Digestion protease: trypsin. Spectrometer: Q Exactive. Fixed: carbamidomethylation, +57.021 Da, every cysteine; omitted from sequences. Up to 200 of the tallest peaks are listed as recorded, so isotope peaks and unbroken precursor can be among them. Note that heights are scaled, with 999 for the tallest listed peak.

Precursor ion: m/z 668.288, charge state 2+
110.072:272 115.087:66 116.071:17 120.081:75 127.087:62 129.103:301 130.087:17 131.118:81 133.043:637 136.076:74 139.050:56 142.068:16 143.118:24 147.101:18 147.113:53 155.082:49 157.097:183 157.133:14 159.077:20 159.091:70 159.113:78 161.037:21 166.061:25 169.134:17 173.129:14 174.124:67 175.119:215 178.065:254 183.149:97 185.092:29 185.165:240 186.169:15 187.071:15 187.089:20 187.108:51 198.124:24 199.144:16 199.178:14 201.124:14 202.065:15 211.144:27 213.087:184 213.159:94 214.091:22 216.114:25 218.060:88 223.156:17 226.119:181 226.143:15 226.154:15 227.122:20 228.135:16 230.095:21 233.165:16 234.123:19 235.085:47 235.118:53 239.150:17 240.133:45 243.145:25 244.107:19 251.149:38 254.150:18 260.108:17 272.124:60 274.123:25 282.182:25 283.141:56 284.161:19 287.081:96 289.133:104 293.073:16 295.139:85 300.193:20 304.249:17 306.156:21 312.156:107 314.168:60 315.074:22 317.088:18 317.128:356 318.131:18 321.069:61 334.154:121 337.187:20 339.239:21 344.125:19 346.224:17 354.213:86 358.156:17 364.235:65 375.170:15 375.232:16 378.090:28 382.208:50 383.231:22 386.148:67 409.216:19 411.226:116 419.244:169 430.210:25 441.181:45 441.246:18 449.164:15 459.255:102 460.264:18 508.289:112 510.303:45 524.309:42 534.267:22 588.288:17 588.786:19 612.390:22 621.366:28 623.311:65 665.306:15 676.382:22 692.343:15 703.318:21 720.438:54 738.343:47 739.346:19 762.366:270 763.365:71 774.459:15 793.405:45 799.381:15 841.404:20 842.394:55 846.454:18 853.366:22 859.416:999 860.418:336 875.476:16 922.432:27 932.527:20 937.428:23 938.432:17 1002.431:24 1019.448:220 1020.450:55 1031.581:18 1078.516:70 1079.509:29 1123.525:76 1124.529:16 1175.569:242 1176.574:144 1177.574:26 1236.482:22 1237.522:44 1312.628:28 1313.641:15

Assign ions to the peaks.
- a2, 129.10
- imm. C(cam), 133.04
- b2, 157.10
- y1, 175.12
- a3, 289.13
- y2, 306.16
- b3, 317.13
- b3 iso1, 318.13
- PMD internal, 344.13
- GCC internal, 378.09
- y3, 419.24
- y7++, 430.21
- PPMD internal, 441.18
- y4, 534.27
- y5, 665.31
- y6, 762.37
- y6 iso1, 763.37
- y7-H2O, 841.40
- y7-NH3, 842.39
- y7, 859.42
- y7 iso1, 860.42
- y8-NH3, 1002.43
- y8, 1019.45
- y8 iso1, 1020.45

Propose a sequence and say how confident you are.
VGCCPPMDLMR (99%)